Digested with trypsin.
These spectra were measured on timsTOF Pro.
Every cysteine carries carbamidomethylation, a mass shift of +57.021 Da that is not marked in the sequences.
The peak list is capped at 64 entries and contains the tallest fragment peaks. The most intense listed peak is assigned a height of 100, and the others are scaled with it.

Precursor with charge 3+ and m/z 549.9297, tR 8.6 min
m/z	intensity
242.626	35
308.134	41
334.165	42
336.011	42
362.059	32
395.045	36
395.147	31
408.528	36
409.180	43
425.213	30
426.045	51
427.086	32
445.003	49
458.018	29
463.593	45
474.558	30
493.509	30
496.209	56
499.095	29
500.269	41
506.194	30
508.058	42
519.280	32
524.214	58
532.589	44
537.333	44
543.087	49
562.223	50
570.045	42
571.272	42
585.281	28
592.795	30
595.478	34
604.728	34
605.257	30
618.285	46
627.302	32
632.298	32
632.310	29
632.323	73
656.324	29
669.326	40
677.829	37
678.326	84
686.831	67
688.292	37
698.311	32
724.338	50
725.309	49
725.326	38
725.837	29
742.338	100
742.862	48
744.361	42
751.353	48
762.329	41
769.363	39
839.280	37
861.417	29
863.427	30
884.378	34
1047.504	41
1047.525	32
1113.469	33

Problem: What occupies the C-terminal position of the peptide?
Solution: Lysine, i.e. K.

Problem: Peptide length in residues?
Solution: Length: 14 residues.

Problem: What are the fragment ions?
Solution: int HSVT = 425.213; y_4-18 = 500.269; y_10(2+) = 592.795; y_11-18(2+) = 627.302; y_5 = 632.323; y_12-18(2+) = 677.829; y_12-17(2+) = 678.326; y_12(2+) = 686.831; b_6 = 688.292; b_13-18(2+) = 742.338; b_13(2+) = 751.353; b_7-18 = 769.363; y_7 = 861.417; y_9 = 1047.525; b_10-17 = 1113.469

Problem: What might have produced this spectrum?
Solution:
1. FQTSHSVTQNEELK | firm

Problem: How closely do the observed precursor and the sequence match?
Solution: Expected m/z 549.9373; deviation -13.8 ppm.

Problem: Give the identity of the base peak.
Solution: m/z 742.338 is identified as b_13-18(2+), representing the first 13 residues (FQTSHSVTQNEEL), charge 2+ after loss of water.

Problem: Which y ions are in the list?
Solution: y5, y7, y9, y10 and y12.

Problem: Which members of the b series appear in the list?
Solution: b6 and b13.